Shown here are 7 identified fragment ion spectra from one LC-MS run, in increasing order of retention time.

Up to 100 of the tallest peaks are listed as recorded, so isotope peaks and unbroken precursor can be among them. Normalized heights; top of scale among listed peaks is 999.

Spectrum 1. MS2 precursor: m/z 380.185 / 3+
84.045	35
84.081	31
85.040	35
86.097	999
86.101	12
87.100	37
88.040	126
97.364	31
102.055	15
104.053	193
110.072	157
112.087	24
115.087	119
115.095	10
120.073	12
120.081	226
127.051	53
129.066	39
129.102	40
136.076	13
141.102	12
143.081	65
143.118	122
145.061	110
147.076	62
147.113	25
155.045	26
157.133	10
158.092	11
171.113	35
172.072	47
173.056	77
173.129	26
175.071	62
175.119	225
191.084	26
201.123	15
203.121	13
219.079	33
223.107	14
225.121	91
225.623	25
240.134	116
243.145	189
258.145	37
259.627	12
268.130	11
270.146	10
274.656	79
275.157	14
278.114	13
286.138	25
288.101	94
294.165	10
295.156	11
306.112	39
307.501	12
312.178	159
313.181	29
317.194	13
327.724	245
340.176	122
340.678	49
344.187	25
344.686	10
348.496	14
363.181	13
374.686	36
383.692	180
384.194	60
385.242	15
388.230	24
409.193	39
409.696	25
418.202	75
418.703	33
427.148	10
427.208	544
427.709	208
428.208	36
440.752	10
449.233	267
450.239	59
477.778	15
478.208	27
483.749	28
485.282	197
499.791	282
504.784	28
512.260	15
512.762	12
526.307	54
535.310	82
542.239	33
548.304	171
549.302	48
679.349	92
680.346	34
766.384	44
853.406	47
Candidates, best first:
1. DGISSMVHHR [very high]
Backbone bonds with an ion: 9 of 9; From protein: XcbB/CpsF family capsular polysaccharide biosynthesis protein (Pden_5029, A1BC45); Position in protein: 111-120
Annotated peaks:
m/z 86.097: imm(L/I)
m/z 87.100: imm(L/I) 13C
m/z 88.040: a(1)
m/z 104.053: imm(M)
m/z 110.072: imm(H)
m/z 112.087: imm(R-NH3)
m/z 143.118: int. GI-CO
m/z 145.061: a(2)
m/z 147.076: int. SS-CO
m/z 155.045: b(2)-H2O
m/z 158.092: y(1)-NH3
m/z 171.113: int. GI
m/z 173.056: b(2)
m/z 173.129: int. IS-CO
m/z 175.071: int. SS
m/z 175.119: y(1)
m/z 191.084: int. SM-CO
m/z 201.123: int. IS
m/z 219.079: int. SM
m/z 225.121: y(3)++
m/z 225.623: y(3)++ 13C
m/z 258.145: a(3)
m/z 268.130: b(3)-H2O
m/z 274.656: y(4)++
m/z 275.157: y(4)++ 13C
m/z 286.138: b(3)
m/z 288.101: int. SSM-H2O
m/z 294.165: y(2)-H2O
m/z 306.112: int. SSM
m/z 312.178: y(2)
m/z 313.181: y(2) 13C
m/z 340.176: y(5)++
m/z 340.678: y(5)++ 13C
m/z 374.686: y(6)-H2O++
m/z 383.692: y(6)++
m/z 384.194: y(6)++ 13C
m/z 418.202: y(7)-H2O++
m/z 418.703: y(7)-H2O++ 13C
m/z 427.208: y(7)++
m/z 427.709: y(7)++ 13C
m/z 428.208: y(7)++ 13C2
m/z 449.233: y(3)
m/z 450.239: y(3) 13C
m/z 483.749: y(8)++
m/z 512.260: y(9)++
m/z 512.762: y(9)++ 13C
m/z 548.304: y(4)
m/z 679.349: y(5)
m/z 766.384: y(6)
m/z 853.406: y(7)

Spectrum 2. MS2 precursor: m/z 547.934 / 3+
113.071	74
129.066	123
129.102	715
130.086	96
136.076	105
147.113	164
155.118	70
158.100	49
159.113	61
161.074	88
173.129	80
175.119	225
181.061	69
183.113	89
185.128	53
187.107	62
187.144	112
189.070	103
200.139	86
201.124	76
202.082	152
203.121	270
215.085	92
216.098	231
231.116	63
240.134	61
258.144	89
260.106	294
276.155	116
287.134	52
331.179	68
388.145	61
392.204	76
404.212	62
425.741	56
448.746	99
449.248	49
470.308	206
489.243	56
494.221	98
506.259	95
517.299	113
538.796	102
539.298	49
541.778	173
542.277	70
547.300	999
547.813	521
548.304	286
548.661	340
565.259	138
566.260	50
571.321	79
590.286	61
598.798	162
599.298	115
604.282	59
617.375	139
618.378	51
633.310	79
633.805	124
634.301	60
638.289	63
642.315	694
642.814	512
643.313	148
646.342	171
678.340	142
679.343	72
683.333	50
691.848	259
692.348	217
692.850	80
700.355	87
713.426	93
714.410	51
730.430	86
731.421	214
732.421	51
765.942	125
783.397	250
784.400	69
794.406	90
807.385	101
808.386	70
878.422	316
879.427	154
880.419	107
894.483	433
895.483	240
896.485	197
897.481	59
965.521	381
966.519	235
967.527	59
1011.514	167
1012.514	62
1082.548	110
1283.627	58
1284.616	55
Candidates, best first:
1. AGMVSNADLHELQEK [very high]
Backbone bonds with an ion: 13 of 14; From protein: Putative transcriptional regulator, IclR family (Pden_3231, A1B718); Position in protein: 117-131
Annotated peaks:
m/z 129.066: b(2)
m/z 129.102: y(1)-H2O
m/z 130.086: y(1)-NH3
m/z 147.113: y(1)
m/z 258.144: y(2)-H2O
m/z 260.106: b(3)
m/z 276.155: y(2)
m/z 388.145: int. SNAD
m/z 392.204: y(6)++
m/z 404.212: y(3)
m/z 448.746: y(7)++
m/z 449.248: y(7)++ 13C
m/z 506.259: y(8)++
m/z 517.299: y(4)
m/z 541.778: y(9)++
m/z 542.277: y(9)++ 13C
m/z 590.286: y(10)-NH3++
m/z 598.798: y(10)++
m/z 599.298: y(10)++ 13C
m/z 633.310: y(11)-H2O++
m/z 633.805: y(11)-NH3++
m/z 634.301: y(11)-NH3++ 13C
m/z 642.315: y(11)++
m/z 642.814: y(11)++ 13C
m/z 643.313: y(11)++ 13C2
m/z 646.342: y(5)
m/z 683.333: y(12)-NH3++
m/z 691.848: y(12)++
m/z 692.348: y(12)++ 13C
m/z 692.850: y(12)++ 13C2
m/z 783.397: y(6)
m/z 784.400: y(6) 13C
m/z 1011.514: y(8)
m/z 1012.514: y(8) 13C
m/z 1082.548: y(9)
m/z 1283.627: y(11)
Probable second peptide in the scan: SQAELAGMMR/2 at m/z 547.26, with y(1) 175.119, b(2) 216.098, b(3) 287.134, y(4) 494.221, y(5) 565.259, y(6) 678.340, y(7) 807.385, y(8) 878.422

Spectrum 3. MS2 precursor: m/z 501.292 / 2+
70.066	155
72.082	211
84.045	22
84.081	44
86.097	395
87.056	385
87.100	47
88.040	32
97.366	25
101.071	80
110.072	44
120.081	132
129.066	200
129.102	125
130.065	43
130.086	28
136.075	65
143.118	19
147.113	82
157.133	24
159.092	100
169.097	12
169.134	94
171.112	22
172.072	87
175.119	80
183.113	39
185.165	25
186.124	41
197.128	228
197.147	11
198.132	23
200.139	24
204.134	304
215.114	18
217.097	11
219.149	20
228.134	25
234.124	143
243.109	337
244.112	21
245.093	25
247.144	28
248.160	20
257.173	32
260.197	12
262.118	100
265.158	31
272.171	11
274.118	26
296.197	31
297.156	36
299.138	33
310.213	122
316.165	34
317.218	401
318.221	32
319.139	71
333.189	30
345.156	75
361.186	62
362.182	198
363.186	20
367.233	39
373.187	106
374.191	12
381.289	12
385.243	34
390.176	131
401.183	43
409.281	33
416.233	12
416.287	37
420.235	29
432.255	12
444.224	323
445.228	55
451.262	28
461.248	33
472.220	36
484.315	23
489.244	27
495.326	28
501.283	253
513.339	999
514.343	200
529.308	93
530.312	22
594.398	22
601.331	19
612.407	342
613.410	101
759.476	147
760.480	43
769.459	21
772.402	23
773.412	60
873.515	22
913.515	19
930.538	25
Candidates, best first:
1. AGNFVPVIGK [very high]
Backbone bonds with an ion: 9 of 9; From protein: Extracellular solute-binding protein, family 1 (Pden_0829, A1B097); Position in protein: 218-227
Annotated peaks:
m/z 70.066: imm(P)
m/z 72.082: imm(V)
m/z 84.081: imm(K-NH3)
m/z 86.097: imm(L/I)
m/z 87.056: imm(N)
m/z 87.100: imm(L/I) 13C
m/z 101.071: a(2)
m/z 120.081: imm(F)
m/z 129.066: b(2)
m/z 129.102: y(1)-H2O
m/z 130.086: y(1)-NH3
m/z 143.118: int. IG-CO
m/z 147.113: y(1)
m/z 169.134: int. VP-CO
m/z 171.112: int. IG
m/z 172.072: int. GN
m/z 186.124: y(2)-H2O
m/z 197.128: int. VP
m/z 198.132: int. VP 13C
m/z 204.134: y(2)
m/z 215.114: a(3)
m/z 219.149: int. FV-CO
m/z 234.124: int. NF-CO
m/z 243.109: b(3)
m/z 244.112: b(3) 13C
m/z 247.144: int. FV
m/z 257.173: y(5)++
m/z 262.118: int. NF
m/z 296.197: int. VPV
m/z 310.213: int. PVI
m/z 317.218: y(3)
m/z 318.221: y(3) 13C
m/z 319.139: int. GNF
m/z 361.186: int. NFV
m/z 362.182: a(4)
m/z 363.186: a(4) 13C
m/z 367.233: int. PVIG
m/z 390.176: b(4)
m/z 409.281: int. VPVI
m/z 416.287: y(4)
m/z 461.248: a(5)
m/z 472.220: b(5)-NH3
m/z 489.244: b(5)
m/z 513.339: y(5)
m/z 514.343: y(5) 13C
m/z 612.407: y(6)
m/z 613.410: y(6) 13C
m/z 759.476: y(7)
m/z 760.480: y(7) 13C
m/z 873.515: y(8)
m/z 913.515: y(9)-NH3
m/z 930.538: y(9)

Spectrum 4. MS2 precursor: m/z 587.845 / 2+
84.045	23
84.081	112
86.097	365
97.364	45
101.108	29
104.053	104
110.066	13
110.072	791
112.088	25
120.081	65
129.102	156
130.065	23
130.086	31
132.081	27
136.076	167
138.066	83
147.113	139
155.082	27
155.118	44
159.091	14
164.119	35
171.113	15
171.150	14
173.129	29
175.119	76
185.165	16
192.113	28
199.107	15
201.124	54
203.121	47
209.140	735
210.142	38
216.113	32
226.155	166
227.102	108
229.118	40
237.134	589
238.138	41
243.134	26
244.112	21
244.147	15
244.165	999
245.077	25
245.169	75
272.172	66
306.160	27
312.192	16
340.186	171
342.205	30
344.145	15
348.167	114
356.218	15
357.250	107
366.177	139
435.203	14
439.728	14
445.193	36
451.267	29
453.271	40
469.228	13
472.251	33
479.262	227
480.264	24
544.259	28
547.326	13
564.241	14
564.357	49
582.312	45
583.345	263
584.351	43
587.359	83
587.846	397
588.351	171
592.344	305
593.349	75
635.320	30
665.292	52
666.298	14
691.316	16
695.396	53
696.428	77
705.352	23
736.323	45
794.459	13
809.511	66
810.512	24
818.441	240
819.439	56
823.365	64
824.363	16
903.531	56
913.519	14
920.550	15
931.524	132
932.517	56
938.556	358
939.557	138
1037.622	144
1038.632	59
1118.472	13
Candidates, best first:
1. HVEILPELPK [very high]
Backbone bonds with an ion: 8 of 9; From protein: AMP-dependent synthetase and ligase (Pden_2005, A1B3K3); Position in protein: 546-555
Annotated peaks:
m/z 84.045: imm(E-H2O)
m/z 84.081: imm(K-NH3)
m/z 86.097: imm(L/I)
m/z 101.108: imm(K)
m/z 110.072: imm(H)
m/z 129.102: y(1)-H2O
m/z 130.086: y(1)-NH3
m/z 147.113: y(1)
m/z 199.107: int. PE-CO
m/z 209.140: a(2)
m/z 210.142: a(2) 13C
m/z 226.155: y(2)-H2O
m/z 227.102: int. PE
m/z 229.118: int. VE
m/z 237.134: b(2)
m/z 238.138: b(2) 13C
m/z 243.134: int. EI
m/z 244.165: y(2)
m/z 245.169: y(2) 13C
m/z 340.186: int. LPE
m/z 342.205: int. VEI
m/z 348.167: b(3)-H2O
m/z 356.218: int. EIL
m/z 357.250: y(3)
m/z 366.177: b(3)
m/z 451.267: a(4)
m/z 453.271: int. EILP
m/z 479.262: b(4)
m/z 480.264: b(4) 13C
m/z 583.345: y(5)
m/z 584.351: y(5) 13C
m/z 587.846: precursor++
m/z 588.351: precursor++ 13C
m/z 592.344: b(5)
m/z 593.349: b(5) 13C
m/z 696.428: y(6)
m/z 809.511: y(7)
m/z 810.512: y(7) 13C
m/z 818.441: b(7)
m/z 819.439: b(7) 13C
m/z 903.531: a(8)
m/z 913.519: b(8)-H2O
m/z 920.550: y(8)-H2O
m/z 931.524: b(8)
m/z 938.556: y(8)
m/z 939.557: y(8) 13C
m/z 1037.622: y(9)
m/z 1038.632: y(9) 13C
Probable second peptide in the scan: VTDEVVYMSATEEMR/3 at m/z 587.27, with y(1) 175.119, b(2) 201.124, y(2) 306.160, y(3) 435.203, b(4) 445.193, b(5) 544.259, y(4) 564.241, y(5) 665.292, y(7) 823.365

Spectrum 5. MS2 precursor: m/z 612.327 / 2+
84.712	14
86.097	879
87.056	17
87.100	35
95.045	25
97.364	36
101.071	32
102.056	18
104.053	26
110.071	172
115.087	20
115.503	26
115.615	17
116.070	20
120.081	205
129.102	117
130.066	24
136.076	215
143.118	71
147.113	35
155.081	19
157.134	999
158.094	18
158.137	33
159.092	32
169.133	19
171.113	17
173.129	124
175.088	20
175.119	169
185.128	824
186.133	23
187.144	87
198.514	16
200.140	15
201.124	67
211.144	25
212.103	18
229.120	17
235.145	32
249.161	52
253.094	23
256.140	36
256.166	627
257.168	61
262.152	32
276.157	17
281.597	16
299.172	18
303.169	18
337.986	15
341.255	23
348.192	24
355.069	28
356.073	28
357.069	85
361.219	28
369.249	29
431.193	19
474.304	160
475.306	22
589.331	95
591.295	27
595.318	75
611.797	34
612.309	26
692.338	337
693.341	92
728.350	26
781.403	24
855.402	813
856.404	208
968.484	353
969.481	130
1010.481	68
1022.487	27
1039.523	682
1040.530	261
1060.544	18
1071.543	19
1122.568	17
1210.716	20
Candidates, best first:
1. AIALYCDLVSR [high]
From protein: Small ribosomal subunit protein uS2 (rpsB, A1B8E9); Position in protein: 212-222
Annotated peaks:
m/z 86.097: imm(L/I)
m/z 87.100: imm(L/I) 13C
m/z 136.076: imm(Y)
m/z 157.134: a(2)
m/z 158.094: y(1)-NH3
m/z 158.137: a(2) 13C
m/z 175.119: y(1)
m/z 185.128: b(2)
m/z 186.133: b(2) 13C
m/z 201.124: int. DL-CO
m/z 229.120: int. DL
m/z 256.166: b(3)
m/z 257.168: b(3) 13C
m/z 262.152: y(2)
m/z 341.255: a(4)
m/z 348.192: int. ALY
m/z 361.219: y(3)
m/z 369.249: b(4)
m/z 431.193: int. CDLV
m/z 474.304: y(4)
m/z 475.306: y(4) 13C
m/z 589.331: y(5)
m/z 692.338: y(6)
m/z 693.341: y(6) 13C
m/z 855.402: y(7)
m/z 856.404: y(7) 13C
m/z 968.484: y(8)
m/z 969.481: y(8) 13C
m/z 1039.523: y(9)
m/z 1040.530: y(9) 13C

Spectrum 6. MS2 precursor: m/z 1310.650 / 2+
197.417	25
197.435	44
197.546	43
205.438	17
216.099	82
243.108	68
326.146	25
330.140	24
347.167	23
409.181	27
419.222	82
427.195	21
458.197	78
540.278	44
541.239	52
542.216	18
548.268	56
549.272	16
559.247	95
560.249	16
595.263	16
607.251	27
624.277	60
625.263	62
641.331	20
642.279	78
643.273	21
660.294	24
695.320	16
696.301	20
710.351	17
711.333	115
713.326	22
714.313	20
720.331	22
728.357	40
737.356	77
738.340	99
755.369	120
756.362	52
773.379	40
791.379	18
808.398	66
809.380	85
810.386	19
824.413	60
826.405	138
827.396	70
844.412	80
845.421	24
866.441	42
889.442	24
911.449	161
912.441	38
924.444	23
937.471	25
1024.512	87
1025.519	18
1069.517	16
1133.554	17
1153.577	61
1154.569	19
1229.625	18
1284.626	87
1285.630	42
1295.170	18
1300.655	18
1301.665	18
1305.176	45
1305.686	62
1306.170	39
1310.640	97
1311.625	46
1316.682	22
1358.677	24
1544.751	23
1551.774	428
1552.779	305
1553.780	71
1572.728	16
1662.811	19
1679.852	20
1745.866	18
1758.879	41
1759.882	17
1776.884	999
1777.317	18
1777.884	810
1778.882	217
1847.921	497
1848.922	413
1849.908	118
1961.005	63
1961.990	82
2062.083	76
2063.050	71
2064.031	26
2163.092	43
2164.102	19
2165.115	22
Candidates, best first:
1. SQNQTTIAPQPGIMEISLYEGGASK [very high]
Backbone bonds with an ion: 16 of 24; From protein: Histidinol-phosphate aminotransferase (hisC, Q51687); Position in protein: 2-26
Annotated peaks:
m/z 216.099: b(2)
m/z 243.108: int. QN
m/z 330.140: b(3)
m/z 419.222: y(5)
m/z 458.197: b(4)
m/z 541.239: b(5)-H2O
m/z 542.216: b(5)-NH3
m/z 548.268: y(6)
m/z 549.272: y(6) 13C
m/z 559.247: b(5)
m/z 560.249: b(5) 13C
m/z 641.331: int. PGIMEI
m/z 642.279: b(6)-H2O
m/z 643.273: b(6)-NH3
m/z 660.294: b(6)
m/z 711.333: y(7)
m/z 755.369: b(7)-H2O
m/z 756.362: b(7)-NH3
m/z 773.379: b(7)
m/z 824.413: y(8)
m/z 826.405: b(8)-H2O
m/z 827.396: b(8)-NH3
m/z 844.412: b(8)
m/z 845.421: b(8) 13C
m/z 911.449: y(9)
m/z 924.444: b(9)-NH3
m/z 1069.517: b(10)
m/z 1153.577: y(11)
m/z 1284.626: y(12)
m/z 1285.630: y(12) 13C
m/z 1301.665: precursor-H2O++
m/z 1551.774: y(15)
m/z 1552.779: y(15) 13C
m/z 1553.780: y(15) 13C2
m/z 1662.811: y(16)-NH3
m/z 1679.852: y(16)
m/z 1758.879: y(17)-H2O
m/z 1759.882: y(17)-H2O 13C
m/z 1776.884: y(17)
m/z 1777.884: y(17) 13C
m/z 1778.882: y(17) 13C2
m/z 1847.921: y(18)
m/z 1848.922: y(18) 13C
m/z 1961.005: y(19)
m/z 2062.083: y(20)
m/z 2163.092: y(21)
m/z 2164.102: y(21) 13C
m/z 2165.115: y(21) 13C2

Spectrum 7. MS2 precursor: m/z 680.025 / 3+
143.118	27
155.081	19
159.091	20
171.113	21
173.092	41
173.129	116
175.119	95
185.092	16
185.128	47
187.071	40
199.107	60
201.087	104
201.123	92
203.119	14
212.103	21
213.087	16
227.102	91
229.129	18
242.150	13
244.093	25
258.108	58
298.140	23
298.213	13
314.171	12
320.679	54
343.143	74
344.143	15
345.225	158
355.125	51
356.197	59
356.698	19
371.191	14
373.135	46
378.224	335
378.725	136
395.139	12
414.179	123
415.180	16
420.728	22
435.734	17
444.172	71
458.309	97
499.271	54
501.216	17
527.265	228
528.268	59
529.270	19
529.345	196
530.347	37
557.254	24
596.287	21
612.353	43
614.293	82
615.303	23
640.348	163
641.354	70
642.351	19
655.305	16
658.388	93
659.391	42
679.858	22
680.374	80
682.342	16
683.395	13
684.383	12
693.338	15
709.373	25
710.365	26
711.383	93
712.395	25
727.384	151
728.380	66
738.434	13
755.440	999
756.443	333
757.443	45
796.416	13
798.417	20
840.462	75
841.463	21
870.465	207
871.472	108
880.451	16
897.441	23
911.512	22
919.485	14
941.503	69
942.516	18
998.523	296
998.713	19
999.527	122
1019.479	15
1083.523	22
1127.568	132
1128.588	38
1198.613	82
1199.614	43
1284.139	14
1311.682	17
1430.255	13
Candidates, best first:
1. LSPGGMALLAEGADPEALGLR [very high]
Backbone bonds with an ion: 14 of 20; From protein: UDP-3-O-acylglucosamine N-acyltransferase (lpxD, A1B1F2); Position in protein: 50-70
Annotated peaks:
m/z 143.118: int. LG-CO
m/z 155.081: int. PG
m/z 171.113: int. LG
m/z 173.092: int. AE-CO
m/z 173.129: a(2)
m/z 175.119: y(1)
m/z 185.092: int. SP
m/z 185.128: int. AL
m/z 187.071: int. EG
m/z 199.107: int. PE-CO
m/z 201.087: int. AE
m/z 201.123: b(2)
m/z 212.103: int. PGG
m/z 213.087: int. DP
m/z 227.102: int. PE
m/z 242.150: int. ALG
m/z 244.093: int. GAD
m/z 258.108: int. AEG
m/z 298.140: int. PEA
m/z 298.213: int. ALL
m/z 314.171: int. LAE
m/z 343.143: int. PGGM
m/z 345.225: y(3)
m/z 371.191: int. LAEG
m/z 373.135: int. EGAD
m/z 378.224: y(7)++
m/z 378.725: y(7)++ 13C
m/z 414.179: int. PGGMA
m/z 415.180: int. PGGMA 13C
m/z 435.734: y(8)++
m/z 458.309: y(4)
m/z 527.265: int. PGGMAL
m/z 528.268: int. PGGMAL 13C
m/z 529.270: int. PGGMAL 13C2
m/z 529.345: y(5)
m/z 530.347: y(5) 13C
m/z 596.287: b(7)-H2O
m/z 614.293: b(7)
m/z 658.388: y(6)
m/z 659.391: y(6) 13C
m/z 709.373: b(8)-H2O
m/z 727.384: b(8)
m/z 755.440: y(7)
m/z 756.443: y(7) 13C
m/z 757.443: y(7) 13C2
m/z 840.462: b(9)
m/z 841.463: b(9) 13C
m/z 870.465: y(8)
m/z 871.472: y(8) 13C
m/z 911.512: b(10)
m/z 919.485: y(19)++
m/z 941.503: y(9)
m/z 998.523: y(10)
m/z 999.527: y(10) 13C
m/z 1127.568: y(11)
m/z 1198.613: y(12)
m/z 1199.614: y(12) 13C
m/z 1311.682: y(13)

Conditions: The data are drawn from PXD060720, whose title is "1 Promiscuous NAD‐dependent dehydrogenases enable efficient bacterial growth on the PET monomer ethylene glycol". The sample was prepared from Paracoccus denitrificans SD1. Recorded for this sample: material: cells. The peptides result from digestion with trypsin. Recorded with HCD fragmentation (instrument: Orbitrap Exploris 480).